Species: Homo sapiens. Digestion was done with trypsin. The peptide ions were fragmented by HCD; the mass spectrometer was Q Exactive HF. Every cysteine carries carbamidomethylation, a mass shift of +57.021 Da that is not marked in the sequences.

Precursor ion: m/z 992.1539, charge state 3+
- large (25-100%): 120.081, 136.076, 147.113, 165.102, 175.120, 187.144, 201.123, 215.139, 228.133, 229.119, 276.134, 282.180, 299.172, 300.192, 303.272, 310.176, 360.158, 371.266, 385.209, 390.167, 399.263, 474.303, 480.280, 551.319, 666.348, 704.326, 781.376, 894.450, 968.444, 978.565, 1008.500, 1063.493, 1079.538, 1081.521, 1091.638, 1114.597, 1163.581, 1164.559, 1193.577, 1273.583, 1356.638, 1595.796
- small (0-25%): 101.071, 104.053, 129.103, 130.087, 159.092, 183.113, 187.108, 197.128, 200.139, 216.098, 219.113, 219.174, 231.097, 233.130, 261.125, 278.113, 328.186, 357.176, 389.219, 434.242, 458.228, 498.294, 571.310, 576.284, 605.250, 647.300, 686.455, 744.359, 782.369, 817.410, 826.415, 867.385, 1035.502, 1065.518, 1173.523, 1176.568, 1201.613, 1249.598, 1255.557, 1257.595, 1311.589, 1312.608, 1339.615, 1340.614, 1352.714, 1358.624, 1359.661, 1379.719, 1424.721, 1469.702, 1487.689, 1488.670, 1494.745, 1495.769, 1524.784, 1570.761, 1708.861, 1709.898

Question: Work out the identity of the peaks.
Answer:
| m/z | ion |
|---|---|
| 147.11 | y1 |
| 310.18 | y2 |
| 480.28 | y4 |
| 551.32 | y5 |
| 666.35 | y6 |
| 781.38 | y7 |
| 894.45 | y8 |
| 1008.50 | y9 |
| 1079.54 | y10 |
| 1193.58 | y11 |
| 1356.64 | y12 |
| 1469.70 | y13 |
| 1570.76 | y14 |
| 201.12 | b2 |
| 300.19 | b3 |
| 399.26 | b4 |
| 129.10 | y1-18 |
| 130.09 | y1-17 |
| 1176.57 | y11-17 |
| 1339.62 | y12-17 |
| 183.11 | b2-18 |
| 282.18 | b3-18 |
| 1173.52 | b11-17 |
| 1273.58 | b12-18 |
| 1487.69 | b14-18 |
| 1488.67 | b14-17 |
| 371.27 | a4 |
| 299.17 | ANI internal |
| 357.18 | DAGI internal |
| 136.08 | imm Y |
| 159.09 | imm W |
| 1340.61 | y12-17 M+1 |

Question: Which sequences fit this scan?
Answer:
* ISVVWNDDSSSTLTIYNANIDDAGIYK: 0.99

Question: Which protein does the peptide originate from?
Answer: Neural cell adhesion molecule 1 (NCAM1, P13591), residues 69 to 95.